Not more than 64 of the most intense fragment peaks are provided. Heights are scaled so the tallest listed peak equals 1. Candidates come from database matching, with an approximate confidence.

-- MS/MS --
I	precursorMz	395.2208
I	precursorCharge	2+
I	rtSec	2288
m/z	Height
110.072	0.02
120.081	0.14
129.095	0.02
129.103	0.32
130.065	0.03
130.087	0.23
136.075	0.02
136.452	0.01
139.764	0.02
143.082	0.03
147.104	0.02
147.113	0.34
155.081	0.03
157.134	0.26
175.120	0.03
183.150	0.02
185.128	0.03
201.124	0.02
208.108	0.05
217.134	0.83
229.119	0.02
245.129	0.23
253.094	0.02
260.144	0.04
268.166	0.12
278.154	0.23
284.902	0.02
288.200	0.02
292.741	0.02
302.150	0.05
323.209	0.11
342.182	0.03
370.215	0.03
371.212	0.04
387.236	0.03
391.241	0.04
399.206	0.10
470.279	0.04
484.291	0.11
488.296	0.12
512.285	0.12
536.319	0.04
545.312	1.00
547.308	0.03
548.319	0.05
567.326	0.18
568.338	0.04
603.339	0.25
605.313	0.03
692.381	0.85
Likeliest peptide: PFGPIMK
Reliability: about even, 50%
Other possibilities: PFGPLMK, about even, 50%
These differ only by I and L, which have the same mass.
Neutral mass: 788.427 Da
Annotation, assuming the first:
y5+	545.312
y6+	692.381
a2+	217.134
y1+	147.113
y1-H2O+	129.103
y1-NH3+	130.087
b2+	245.129
y2+	278.154
F immonium	120.081
y4+	488.296
int GPI	268.166
b5+	512.285
a5+	484.291
b4+	399.206
b3+	302.150
y4-H2O+	470.279
y2-H2O+	260.144
a4+	371.212
y3+	391.241
int GP	155.081

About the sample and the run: The sample material stems from Homo sapiens. The enzyme used for digestion was trypsin. The fragments were produced by HCD.